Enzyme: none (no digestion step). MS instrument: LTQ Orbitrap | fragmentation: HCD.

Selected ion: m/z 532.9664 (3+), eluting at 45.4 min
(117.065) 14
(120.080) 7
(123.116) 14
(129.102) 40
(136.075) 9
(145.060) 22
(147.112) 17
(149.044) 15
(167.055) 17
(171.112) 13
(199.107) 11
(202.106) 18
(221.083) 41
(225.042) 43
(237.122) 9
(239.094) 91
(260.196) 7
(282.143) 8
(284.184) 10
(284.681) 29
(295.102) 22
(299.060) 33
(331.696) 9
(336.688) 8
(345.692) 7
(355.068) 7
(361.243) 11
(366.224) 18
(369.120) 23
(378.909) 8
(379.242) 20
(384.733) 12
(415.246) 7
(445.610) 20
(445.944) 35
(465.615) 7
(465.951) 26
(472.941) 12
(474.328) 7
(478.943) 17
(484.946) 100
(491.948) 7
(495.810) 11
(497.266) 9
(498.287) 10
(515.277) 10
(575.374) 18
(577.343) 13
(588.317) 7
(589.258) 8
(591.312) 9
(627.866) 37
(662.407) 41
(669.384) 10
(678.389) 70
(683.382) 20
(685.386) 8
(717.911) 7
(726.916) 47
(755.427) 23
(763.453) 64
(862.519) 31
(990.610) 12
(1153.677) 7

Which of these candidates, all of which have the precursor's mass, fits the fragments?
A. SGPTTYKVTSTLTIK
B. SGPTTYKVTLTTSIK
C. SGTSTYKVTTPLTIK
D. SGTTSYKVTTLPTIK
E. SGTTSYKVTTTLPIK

Option A, SGPTTYKVTSTLTIK. Count of matched b and y ions: 17 for A, 15 for B, 7 for C, 6 for D and 5 for E.

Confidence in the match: confident
Labelled peaks: 147.112 [y1]; 260.196 [y2]; 361.243 [y3]; 474.328 [y4]; 575.374 [y5]; 662.407 [y6]; 763.453 [y7]; 862.519 [y8]; 990.610 [y9]; 495.810 [y9^2+]; 1153.677 [y10]; 577.343 [y10^2+]; 627.866 [y11^2+]; 678.389 [y12^2+]; 726.916 [y13^2+]; 484.946 [y13^3+]; 755.427 [y14^2+]; 145.060 [b2]; 129.102 [y1-H2O]; 669.384 [y12-H2O^2+]; 717.911 [y13-H2O^2+]; 589.258 [b6-H2O]; 117.065 [a2]; 591.312 [internal-PTTYK]; 136.075 [immonium Y]